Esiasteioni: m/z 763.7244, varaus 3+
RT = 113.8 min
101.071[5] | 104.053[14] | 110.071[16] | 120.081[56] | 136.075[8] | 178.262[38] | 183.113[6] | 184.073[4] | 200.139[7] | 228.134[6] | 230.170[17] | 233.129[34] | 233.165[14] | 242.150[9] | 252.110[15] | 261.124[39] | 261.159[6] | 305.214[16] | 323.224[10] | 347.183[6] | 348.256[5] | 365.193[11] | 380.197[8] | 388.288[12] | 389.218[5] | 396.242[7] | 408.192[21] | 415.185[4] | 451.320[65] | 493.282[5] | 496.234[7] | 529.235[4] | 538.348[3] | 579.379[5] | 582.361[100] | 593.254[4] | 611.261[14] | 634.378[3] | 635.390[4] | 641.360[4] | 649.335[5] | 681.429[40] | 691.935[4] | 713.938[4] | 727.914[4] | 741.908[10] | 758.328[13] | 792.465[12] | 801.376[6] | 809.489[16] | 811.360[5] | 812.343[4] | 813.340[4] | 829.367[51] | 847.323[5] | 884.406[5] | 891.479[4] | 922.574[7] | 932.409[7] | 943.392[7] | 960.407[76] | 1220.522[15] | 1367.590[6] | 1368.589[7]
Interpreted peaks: 451.320 = y1+ +K[TMTpro], 582.361 = y2+ +M, 681.429 = y3+ +V, 809.489 = y4+ +Q, 922.574 = y5+ +I, 252.110 = b2+ +HN, 365.193 = b3+ +I, 496.234 = b4+ +M, 611.261 = b5+ +D, 758.328 = b6+ +F, 829.367 = b7+ +A, 415.185 = b7++, 960.407 = b8+ +M, 529.235 = b9++ +P, 1220.522 = b10+ +Y, 1367.590 = b11+ +F, 792.465 = y4-NH3+, 347.183 = b3-H2O+, 593.254 = b5-H2O+, 811.360 = b7-H2O+, 812.343 = b7-NH3+, 801.376 = a7+, 932.409 = a8+, 200.139 = NI-CO internal, 228.134 = NI internal, 233.129 = PY-CO internal, 233.165 = FI-CO internal, 242.150 = IQ internal, 261.124 = PY internal, 261.159 = FI internal, 389.218 = FIQ internal, 408.192 = PYF internal, 649.335 = PYFIQ internal, 101.071 = imm(Q), 104.053 = imm(M), 110.071 = imm(H), 120.081 = imm(F), 136.075 = imm(Y), 305.214 = intact tag, 813.340 = b7-NH3+ isotope, 1368.589 = b11+ isotope
Peptide call: HNIMDFAMPYFIQVMK[TMTpro]
Reliability: 99%
Lower-ranked matches: nothing close
Modified residues: a TMTpro tag on K16; Elemental formula: C100[13C]7H162N22[15N]2O25S3; Calculated mass: 2288.1481 Da; Matched intensity: 81%; Backbone bonds with an ion: 14 of 15; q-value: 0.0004; Stretches of unproven order: H1-N2

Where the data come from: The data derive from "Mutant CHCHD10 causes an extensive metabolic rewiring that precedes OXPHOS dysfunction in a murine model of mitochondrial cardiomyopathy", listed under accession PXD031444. Source organism: Mus musculus. The sample: material: heart. Digestion protease: trypsin. Measured on Orbitrap Fusion Lumos (HCD).